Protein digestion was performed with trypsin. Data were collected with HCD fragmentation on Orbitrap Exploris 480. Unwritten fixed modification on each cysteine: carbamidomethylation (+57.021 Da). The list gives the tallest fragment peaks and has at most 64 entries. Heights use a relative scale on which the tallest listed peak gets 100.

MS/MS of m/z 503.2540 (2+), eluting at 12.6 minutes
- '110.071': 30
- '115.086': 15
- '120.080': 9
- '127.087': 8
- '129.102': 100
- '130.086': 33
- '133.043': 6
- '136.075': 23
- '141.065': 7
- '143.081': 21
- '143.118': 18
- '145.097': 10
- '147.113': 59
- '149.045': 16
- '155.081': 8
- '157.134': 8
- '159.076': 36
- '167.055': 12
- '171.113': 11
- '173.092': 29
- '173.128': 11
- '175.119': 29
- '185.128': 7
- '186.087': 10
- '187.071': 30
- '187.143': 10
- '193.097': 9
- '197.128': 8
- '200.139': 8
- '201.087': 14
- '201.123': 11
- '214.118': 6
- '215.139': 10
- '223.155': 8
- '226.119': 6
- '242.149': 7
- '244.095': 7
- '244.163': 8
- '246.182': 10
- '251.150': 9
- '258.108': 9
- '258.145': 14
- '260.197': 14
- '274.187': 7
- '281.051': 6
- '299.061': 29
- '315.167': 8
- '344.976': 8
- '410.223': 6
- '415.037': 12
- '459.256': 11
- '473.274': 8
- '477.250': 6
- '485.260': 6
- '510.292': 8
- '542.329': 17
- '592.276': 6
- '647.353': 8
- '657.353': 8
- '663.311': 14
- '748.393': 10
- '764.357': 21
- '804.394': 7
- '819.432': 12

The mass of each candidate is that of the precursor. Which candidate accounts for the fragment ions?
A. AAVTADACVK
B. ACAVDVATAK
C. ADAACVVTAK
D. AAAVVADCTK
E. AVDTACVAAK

A
b and y ions matched in the spectrum: 8 for A, 1 for B, 6 for C, 3 for D and 2 for E.

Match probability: 0.98
Peak labels: 115.09 is a2, 129.10 is y1-H2O, 130.09 is y1-NH3, 133.04 is C(cam) immonium, 143.08 is b2, 147.11 is y1, 242.15 is b3, 246.18 is y2, 258.11 is int. ADA, 477.25 is y4, 592.28 is y5, 663.31 is y6, 764.36 is y7